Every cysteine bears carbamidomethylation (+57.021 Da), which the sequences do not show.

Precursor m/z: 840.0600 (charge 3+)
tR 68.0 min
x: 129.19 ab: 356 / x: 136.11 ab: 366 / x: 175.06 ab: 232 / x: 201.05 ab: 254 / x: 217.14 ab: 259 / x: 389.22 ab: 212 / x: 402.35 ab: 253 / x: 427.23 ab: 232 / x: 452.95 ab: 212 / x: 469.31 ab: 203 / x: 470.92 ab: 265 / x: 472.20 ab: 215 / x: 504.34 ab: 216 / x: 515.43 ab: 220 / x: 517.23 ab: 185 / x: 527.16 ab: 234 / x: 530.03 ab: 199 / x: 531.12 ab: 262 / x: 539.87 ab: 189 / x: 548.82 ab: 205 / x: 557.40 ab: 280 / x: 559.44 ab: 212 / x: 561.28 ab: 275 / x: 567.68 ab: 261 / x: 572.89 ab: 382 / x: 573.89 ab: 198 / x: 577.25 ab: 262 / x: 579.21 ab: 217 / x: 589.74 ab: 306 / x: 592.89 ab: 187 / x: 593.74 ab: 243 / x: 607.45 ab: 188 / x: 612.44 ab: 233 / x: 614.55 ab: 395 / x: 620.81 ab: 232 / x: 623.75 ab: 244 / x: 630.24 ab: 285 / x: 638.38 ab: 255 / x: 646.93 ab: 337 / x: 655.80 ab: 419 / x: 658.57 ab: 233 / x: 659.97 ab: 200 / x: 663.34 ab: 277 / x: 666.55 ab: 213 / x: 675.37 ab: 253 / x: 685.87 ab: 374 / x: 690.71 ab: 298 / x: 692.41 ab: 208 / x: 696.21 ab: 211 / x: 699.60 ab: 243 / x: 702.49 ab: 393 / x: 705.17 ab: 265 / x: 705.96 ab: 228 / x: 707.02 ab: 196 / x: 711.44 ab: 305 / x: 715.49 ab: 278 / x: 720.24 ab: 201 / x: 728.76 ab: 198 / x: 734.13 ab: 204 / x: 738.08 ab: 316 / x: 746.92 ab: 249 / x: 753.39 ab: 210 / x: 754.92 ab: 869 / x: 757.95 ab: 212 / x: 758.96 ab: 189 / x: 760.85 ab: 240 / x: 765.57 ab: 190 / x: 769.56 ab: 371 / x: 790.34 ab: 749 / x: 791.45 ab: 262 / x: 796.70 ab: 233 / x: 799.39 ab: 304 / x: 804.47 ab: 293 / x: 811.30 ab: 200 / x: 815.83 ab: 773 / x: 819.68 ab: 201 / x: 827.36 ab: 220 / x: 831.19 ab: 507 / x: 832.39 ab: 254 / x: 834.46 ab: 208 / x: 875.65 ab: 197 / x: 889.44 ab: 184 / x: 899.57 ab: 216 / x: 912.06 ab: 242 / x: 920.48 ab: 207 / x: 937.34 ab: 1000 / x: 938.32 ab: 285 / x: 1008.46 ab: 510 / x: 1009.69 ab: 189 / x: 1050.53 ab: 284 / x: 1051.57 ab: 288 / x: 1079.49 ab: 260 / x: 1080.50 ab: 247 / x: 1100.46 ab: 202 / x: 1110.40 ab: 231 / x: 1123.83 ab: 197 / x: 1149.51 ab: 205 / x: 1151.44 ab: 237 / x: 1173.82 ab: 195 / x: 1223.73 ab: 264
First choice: ATFYRPVGDTDSEAAFCDLLNR
Confidence in the match: 99%
PTMs: only the fixed ones; Order taken from the database: A1-T2, F3-D9, T10-D11, L20-N21
Peak assignments: 175.06 y1; 402.35 y3; 515.43 y4; 630.24 y5; 790.34 y6; 937.34 y7; 1008.46 y8; 1079.49 y9; 1173.82 y20(2+); 504.34 b9(2+); 612.44 b11(2+); 655.80 b12(2+); 720.24 b13(2+); 646.93 b12-H2O(2+); 711.44 b13-H2O(2+); 136.11 Y immonium; 938.32 y7 13C

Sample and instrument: Enzyme used for proteolysis: trypsin. Fragment spectra were generated by HCD and measured on Orbitrap Fusion. Fragment masses are of low resolution, good to about 0.5 m/z.